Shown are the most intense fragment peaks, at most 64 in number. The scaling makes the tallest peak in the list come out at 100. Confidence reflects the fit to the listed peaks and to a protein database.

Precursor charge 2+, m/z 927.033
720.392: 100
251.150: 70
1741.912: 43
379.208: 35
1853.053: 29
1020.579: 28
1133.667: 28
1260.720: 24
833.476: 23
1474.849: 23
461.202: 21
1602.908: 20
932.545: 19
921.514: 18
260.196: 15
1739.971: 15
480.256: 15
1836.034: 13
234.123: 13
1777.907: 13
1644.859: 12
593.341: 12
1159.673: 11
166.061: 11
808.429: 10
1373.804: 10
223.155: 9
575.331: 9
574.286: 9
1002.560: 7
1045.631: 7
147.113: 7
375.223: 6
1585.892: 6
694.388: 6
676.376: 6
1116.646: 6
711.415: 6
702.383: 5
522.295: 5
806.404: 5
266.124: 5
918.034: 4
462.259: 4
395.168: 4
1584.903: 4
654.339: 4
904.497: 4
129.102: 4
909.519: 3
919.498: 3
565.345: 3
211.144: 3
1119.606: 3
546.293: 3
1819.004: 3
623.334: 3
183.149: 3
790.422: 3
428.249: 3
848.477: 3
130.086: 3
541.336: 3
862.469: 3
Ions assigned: y1-H2O 129.102, y1-NH3 130.086, y1 147.113, int IP-CO 183.149, int IP 211.144, a2 223.155, b2 251.150, y2 260.196, int HQ 266.124, y3 375.223, b3 379.208, int TNIV 428.249, int PTFD 461.202, b4 480.256, y4 522.295, a5 565.345, int PTFDI 574.286, b5-H2O 575.331, b5 593.341, y5 623.334, b6-H2O 676.376, b6 694.388, y6-H2O 702.383, y6 720.392, b7-H2O 790.422, b7 808.429, y7 833.476, b8 921.514, y8 932.545, b9 1020.579, y9 1045.631, b10-NH3 1116.646, b10 1133.667, y10 1159.673, y11 1260.720, y12 1373.804, y13 1474.849, y14-H2O 1584.903, y14-NH3 1585.892, y14 1602.908, y15 1739.971, parent 1853.053
Best candidate: LHQTLTNIVIPTFDIK, firm
Mods: none
Chemical formula: C86H141N21O24
Bond coverage: 15 of 15
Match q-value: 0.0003

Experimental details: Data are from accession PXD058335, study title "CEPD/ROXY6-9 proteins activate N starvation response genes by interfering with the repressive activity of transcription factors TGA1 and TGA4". The sample derives from Arabidopsis thaliana. Experimental condition: strain: Col-0; material: root; treatment: biotin 150 µM, 1 h; extract: streptavidin pull-down of biotinylated proteins. enzyme=trypsin. Spectrometer: Q Exactive HF. Fragments with a clear isotope pattern were recalculated as singly charged ions.